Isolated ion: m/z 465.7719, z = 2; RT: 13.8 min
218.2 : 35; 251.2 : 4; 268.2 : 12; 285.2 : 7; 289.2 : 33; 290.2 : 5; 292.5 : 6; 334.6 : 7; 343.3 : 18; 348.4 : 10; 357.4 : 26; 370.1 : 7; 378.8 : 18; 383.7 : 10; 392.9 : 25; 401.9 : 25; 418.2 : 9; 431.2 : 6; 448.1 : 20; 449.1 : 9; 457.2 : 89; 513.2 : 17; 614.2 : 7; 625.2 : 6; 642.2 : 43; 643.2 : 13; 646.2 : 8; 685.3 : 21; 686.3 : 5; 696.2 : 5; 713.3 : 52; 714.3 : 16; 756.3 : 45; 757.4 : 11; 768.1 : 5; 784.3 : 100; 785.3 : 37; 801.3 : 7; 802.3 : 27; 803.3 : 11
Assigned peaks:
- y2, 218.2
- b2-NH3, 268.2
- b2, 285.2
- y3, 289.2
- b6^2, 357.4
- b7^2 or y7-H2O^2, 392.9
- y7^2, 401.9
- y4, 418.2
- b4, 513.2
- a5, 614.2
- b5-NH3, 625.2
- b5, 642.2
- b5+i, 643.2
- y6, 646.2
- b6-NH3, 696.2
- b6, 713.3
- b6+i, 714.3
- b7, 784.3
- b7+i, 785.3
- y7, 802.3
- y7+i, 803.3
Proposed peptides:
* KRVEEAAK [99%]
PTMs: none
Formula: C39H71N13O13
Backbone bonds with an ion: 6 of 7
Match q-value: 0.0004
From protein: Oligosaccharides import ATP-binding protein MsmX (msmX, P94360)
Location: 113-120
Protein's organism: Bacillus subtilis
Order not shown by the fragments: V3-E4

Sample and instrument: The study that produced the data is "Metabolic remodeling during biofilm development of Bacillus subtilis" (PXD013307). Organism of origin: Bacillus subtilis subsp. subtilis NCIB 3610 = ATCC 6051 = DSM 10. Experimental condition: strain: NCIB 3610; material: pellicle biofilm cells; time: 28 h. The peptides come from proteins digested with trypsin. Fragmentation used: HCD. Low-resolution MS/MS; allow 0.5 m/z on fragment masses.